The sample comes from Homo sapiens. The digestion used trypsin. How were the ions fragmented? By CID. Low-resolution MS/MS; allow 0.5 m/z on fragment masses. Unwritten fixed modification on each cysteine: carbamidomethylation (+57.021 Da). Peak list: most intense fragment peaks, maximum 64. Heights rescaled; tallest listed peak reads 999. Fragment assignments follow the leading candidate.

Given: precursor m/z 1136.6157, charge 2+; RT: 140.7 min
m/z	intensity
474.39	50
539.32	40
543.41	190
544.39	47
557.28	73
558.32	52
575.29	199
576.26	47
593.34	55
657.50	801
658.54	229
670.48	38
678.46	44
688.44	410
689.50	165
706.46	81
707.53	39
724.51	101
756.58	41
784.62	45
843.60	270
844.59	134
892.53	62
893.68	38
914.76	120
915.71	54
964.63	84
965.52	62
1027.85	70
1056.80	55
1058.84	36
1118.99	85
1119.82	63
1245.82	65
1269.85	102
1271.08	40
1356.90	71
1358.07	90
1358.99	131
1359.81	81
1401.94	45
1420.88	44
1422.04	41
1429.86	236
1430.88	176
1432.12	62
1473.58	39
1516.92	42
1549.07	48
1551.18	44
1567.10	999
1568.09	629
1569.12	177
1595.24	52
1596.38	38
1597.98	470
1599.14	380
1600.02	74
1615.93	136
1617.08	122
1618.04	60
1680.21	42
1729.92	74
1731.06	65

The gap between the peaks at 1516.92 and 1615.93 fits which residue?
The gap equals 99.01 and corresponds to valine (V), which has a residue mass of 99.07.

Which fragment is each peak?
543.41,y5
657.50,y6 +N
756.58,y7 +V
843.60,y8 +S
914.76,y9 +A
1027.85,y10 +L
1269.85,y12 +NQ
1356.90,y13 +S
1567.10,y15 +PL
1680.21,y16 +L
964.63,y18++ +FT
1058.84,y20++ +ST
593.34,b5
706.46,b6 +L
1245.82,b11
1358.99,b12 +L
1429.86,b13 +A
1516.92,b14 +S
1615.93,b15 +V
1729.92,b16 +N
1549.07,y15-H2O
474.39,b4-H2O
575.29,b5-H2O
688.44,b6-H2O
1597.98,b15-H2O
678.46,a6
1401.94,a13
544.39,y5 isotope
658.54,y6 isotope
707.53,b6 isotope
844.59,y8 isotope
915.71,y9 isotope
1359.81,b12 isotope
1430.88,b13 isotope
1568.09,y15 isotope
1599.14,b15-H2O isotope
1617.08,b15 isotope
1731.06,b16 isotope

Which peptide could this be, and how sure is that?
(fo)-QSTFTLPLSNQLASVNPSLVK
Chance of being right: 90%

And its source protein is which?
Latent-transforming growth factor beta-binding protein 2 (LTBP2, Q14767), residues 455 to 475.

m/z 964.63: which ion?
m/z 964.63 is y18++: the last 18 residues (FTLPLSNQLASVNPSLVK), charge 2+.

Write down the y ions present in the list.
y5, y6, y7, y8, y9, y10, y12, y13, y15, y16, y18 and y20.

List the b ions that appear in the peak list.
b5, b6, b11, b12, b13, b14, b15 and b16.